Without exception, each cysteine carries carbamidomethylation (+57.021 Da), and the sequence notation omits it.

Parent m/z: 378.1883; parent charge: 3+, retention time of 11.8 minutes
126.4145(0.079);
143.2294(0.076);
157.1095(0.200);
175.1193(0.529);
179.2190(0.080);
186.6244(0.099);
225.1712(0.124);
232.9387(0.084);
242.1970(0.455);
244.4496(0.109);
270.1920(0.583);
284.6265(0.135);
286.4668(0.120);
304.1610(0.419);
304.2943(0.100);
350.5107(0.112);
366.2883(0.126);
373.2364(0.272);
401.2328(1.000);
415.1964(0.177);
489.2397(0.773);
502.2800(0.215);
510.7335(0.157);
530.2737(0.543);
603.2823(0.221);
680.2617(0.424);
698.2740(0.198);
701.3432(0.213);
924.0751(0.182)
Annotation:
ion	m/z
y1-18	157.1095
y1	175.1193
a2	242.1970
b2	270.1920
y2	304.1610
a3	373.2364
b3	401.2328
b7^2+	415.1964
y4	489.2397
a4	502.2800
b4	530.2737
y5	603.2823
b6	701.3432
Putative peptide: RIMENGQER (very high)
Mods: none | Elemental formula: C44H77N17O16S | Mass error: -2.1 ppm | Explained intensity: 72% | Backbone bonds with an ion: 7 of 8 | Observed mass: 1131.543 Da | Order taken from the database: R1-I2

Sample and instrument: Sampled organism(s): Homo sapiens. Proteins were subjected to digestion with trypsin. The experiment used HCD for fragmentation.